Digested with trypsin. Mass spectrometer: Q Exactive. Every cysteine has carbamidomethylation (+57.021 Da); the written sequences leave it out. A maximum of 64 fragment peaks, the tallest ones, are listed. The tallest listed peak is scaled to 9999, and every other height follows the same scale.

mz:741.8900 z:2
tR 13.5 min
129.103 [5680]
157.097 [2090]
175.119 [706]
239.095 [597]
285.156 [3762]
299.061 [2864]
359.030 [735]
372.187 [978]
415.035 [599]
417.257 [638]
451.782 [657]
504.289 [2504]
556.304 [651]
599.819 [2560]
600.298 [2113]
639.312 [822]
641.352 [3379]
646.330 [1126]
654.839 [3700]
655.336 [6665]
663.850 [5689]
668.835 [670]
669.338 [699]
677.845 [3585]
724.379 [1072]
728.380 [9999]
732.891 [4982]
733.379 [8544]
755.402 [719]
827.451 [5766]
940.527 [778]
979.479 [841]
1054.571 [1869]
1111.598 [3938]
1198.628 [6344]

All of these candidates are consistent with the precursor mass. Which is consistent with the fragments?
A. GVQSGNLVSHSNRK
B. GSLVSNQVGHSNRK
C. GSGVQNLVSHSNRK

The answer is GVQSGNLVSHSNRK, option A.

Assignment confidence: confident, 99%
Labelled peaks:
728.380 y6+
733.379 prec-NH3++
655.336 y12-NH3++
1198.628 y11+
827.451 y7+
663.850 y12++
129.103 a2+
732.891 prec-H2O++
1111.598 y10+
285.156 b3+
654.839 y12-H2O++
641.352 y5+
599.819 y11++
504.289 y4+
157.097 b2+
1054.571 y9+
372.187 b4+
979.479 b10+
639.312 b7-NH3+
940.527 y8+
755.402 b8+
669.338 b13++ iso1
668.835 b13++
556.304 y10++
417.257 y3+